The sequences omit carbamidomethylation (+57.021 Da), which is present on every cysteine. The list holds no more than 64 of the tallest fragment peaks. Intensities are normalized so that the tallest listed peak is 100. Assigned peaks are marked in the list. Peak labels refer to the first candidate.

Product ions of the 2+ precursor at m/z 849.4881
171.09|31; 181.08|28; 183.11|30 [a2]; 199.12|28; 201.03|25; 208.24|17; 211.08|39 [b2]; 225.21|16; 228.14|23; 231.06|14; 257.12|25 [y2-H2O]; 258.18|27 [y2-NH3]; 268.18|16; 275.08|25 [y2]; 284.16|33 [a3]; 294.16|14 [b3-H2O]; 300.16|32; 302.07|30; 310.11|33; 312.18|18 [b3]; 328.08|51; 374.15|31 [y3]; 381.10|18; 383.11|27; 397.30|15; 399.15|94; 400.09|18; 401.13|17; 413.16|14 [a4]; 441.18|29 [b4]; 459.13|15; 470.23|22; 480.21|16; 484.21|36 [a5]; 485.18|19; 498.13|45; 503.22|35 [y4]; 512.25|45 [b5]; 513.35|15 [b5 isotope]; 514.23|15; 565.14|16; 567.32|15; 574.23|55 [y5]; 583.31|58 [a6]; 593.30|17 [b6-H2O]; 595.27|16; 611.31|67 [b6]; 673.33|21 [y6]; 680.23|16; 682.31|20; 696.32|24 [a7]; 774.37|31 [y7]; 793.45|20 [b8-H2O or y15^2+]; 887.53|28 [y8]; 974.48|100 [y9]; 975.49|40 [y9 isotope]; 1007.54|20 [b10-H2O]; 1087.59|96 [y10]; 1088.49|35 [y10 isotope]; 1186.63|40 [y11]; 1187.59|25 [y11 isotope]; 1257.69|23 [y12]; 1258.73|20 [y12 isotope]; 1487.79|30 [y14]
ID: LPTEAVLSLTVAEVQK
Match probability: 99%
Elemental formula: C76H132N18O25
Calculated mass: 1696.9611 Da
Mass error: +0.3 ppm
Matched intensity: 61%
Bond coverage: 13 of 15
Neutral mass: 1696.962 Da
Residues the ladder does not order: L1-P2, Q15-K16

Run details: The protein sample was treated with trypsin for digestion. The method of fragmentation was HCD. Expect fragment mass errors of up to 0.5 m/z.